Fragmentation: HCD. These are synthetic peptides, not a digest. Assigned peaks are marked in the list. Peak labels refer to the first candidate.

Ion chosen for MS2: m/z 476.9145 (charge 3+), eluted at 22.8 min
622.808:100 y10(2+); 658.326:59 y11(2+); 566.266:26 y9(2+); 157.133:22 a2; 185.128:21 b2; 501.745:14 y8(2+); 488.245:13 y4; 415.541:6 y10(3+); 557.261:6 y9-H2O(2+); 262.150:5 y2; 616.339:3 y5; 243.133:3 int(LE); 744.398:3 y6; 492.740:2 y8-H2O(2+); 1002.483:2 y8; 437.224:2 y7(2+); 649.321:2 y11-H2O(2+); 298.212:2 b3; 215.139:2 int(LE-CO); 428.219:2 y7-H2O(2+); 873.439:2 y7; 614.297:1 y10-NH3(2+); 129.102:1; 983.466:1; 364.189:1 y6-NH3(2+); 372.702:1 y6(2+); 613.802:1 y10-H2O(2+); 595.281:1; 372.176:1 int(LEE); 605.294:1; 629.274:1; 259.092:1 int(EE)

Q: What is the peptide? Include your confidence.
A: LALEEEQKPESR 0.99